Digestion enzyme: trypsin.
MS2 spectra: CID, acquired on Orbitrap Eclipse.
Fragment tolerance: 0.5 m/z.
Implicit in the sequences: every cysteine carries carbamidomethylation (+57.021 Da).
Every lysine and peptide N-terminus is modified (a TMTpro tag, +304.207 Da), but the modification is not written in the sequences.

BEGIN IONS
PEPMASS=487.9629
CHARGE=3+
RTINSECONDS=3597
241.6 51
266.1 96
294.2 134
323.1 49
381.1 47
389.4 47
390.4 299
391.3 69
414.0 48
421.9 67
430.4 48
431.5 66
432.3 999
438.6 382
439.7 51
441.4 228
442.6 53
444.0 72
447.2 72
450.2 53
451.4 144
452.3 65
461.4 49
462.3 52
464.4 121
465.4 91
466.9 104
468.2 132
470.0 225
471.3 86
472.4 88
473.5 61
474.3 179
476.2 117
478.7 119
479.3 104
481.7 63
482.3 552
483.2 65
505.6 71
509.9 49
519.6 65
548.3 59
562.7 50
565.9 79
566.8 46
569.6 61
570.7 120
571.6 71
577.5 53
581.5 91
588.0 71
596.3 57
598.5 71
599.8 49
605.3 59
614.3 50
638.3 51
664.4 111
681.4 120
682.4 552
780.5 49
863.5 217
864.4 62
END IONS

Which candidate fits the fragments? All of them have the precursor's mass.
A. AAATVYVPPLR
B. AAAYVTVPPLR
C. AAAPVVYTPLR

Best fit: B
Ion matches (b and y): 6 for A, 9 for B and 2 for C.

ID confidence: near certain
Assigned peaks:
432.3: b6-18^2+
441.4: b6^2+
447.2: b2
482.3: y4
483.2: y4 13C
581.5: y5
664.4: y6-18 or b4-17
681.4: b4
682.4: y6
780.5: b5
863.5: b6-18
864.4: b6-18 13C